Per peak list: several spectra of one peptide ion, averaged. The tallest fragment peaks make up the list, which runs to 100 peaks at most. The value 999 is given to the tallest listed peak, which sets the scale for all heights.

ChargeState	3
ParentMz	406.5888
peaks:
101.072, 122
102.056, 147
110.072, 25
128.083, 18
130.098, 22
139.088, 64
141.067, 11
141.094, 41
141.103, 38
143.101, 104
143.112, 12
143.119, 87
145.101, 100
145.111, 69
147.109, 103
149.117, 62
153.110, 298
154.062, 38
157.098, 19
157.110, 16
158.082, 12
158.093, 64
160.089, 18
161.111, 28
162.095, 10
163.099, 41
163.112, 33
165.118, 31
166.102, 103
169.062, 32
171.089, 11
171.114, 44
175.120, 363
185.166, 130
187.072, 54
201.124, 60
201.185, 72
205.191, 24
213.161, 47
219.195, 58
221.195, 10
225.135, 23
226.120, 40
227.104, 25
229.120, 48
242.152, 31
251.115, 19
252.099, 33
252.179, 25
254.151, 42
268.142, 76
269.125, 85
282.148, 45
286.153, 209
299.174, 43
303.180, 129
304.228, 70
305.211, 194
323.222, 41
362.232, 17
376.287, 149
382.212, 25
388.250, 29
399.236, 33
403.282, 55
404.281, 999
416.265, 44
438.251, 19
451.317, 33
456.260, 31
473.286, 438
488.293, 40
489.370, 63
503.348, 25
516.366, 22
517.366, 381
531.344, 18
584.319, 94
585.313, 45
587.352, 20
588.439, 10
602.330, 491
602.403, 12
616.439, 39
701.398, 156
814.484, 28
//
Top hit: (+304.21)-VLVEGLQR
Estimated confidence: 0.99
Mods: an iTRAQ 8-plex tag on the N-terminus; Chemical formula: C47[13C]7H96N15[15N]O15; Share of listed intensity explained: 68%; Species: Escherichia coli
Labelled peaks:
m/z 101.07: imm Q
m/z 102.06: imm E
m/z 143.12: internal GL-CO
m/z 157.11: y1-H2O+
m/z 158.09: y1-NH3+
m/z 169.06: internal EG-H2O
m/z 171.11: internal GL
m/z 175.12: y1+
m/z 185.17: internal LV-CO
m/z 187.07: internal EG
m/z 201.12: internal VE-CO
m/z 213.16: internal LV
m/z 229.12: internal VE
m/z 242.15: internal LQ
m/z 286.15: y2-NH3+
m/z 299.17: internal GLQ
m/z 303.18: y2+
m/z 305.21: whole tag
m/z 376.29: a1+
m/z 399.24: y3-NH3+
m/z 404.28: b1+
m/z 416.27: y3+
m/z 456.26: y4-NH3+
m/z 473.29: y4+
m/z 489.37: a2+
m/z 517.37: b2+
m/z 584.32: y5-H2O+
m/z 585.31: y5-H2O+ iso1
m/z 588.44: a3+
m/z 602.33: y5+
m/z 616.44: b3+
m/z 701.40: y6+
m/z 814.48: y7+

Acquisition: Derived from Escherichia coli. The technique used to fragment the peptides was HCD.